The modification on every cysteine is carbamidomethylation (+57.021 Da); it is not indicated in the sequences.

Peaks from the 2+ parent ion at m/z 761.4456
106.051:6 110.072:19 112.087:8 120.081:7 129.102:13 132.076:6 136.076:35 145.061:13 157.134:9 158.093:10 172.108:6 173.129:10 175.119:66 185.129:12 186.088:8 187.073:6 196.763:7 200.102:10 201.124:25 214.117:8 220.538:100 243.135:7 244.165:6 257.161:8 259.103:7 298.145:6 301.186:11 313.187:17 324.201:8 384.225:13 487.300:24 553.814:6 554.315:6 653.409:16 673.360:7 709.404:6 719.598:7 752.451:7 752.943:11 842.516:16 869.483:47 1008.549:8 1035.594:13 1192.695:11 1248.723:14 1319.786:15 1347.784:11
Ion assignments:
175.12 → y1+
487.30 → y5+
673.36 → y7+
869.48 → y9+
185.13 → b2+
313.19 → b3+
384.23 → b4+
653.41 → b6+
1035.59 → b10+
553.81 → b11++
1347.78 → b14+
158.09 → y1-NH3+
257.16 → y2-NH3+
1008.55 → y10-NH3+
1192.70 → y12-NH3+
157.13 → a2+
1319.79 → a14+
752.45 → parent-H2O++
752.94 → parent-NH3++
172.11 → AQ-CO internal
187.07 → GE internal
200.10 → AQ internal
214.12 → AAA internal
112.09 → imm(R-NH3)
554.32 → b11++ M+1
Peptide candidates:
1. IAQALRPVGEAAAVR (99%)
Chemical formula: C66H116N22O19
Calculated mass: 1520.8787 Da
Precursor error: -1.4 ppm
Share of listed intensity explained: 51%
Bonds covered: 8 of 14
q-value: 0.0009
Order not fixed by the main ion series: I1-A2, L5-R6, P7-V8, G9-E10, A12-V14

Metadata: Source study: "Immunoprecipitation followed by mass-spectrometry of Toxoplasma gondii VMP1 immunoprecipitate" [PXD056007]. The biological source of the sample is Toxoplasma gondii RH. Sample conditions: strain: RH TIR1; material: tachyzoites grown in human foreskin fibroblasts; genotype: parental (RHTIR1); treatment: no auxin (IAA); time: 48 h post-infection; extract: anti-HA immunoprecipitate. Digestion protease: trypsin. Which instrument and fragmentation? Q Exactive HF and HCD.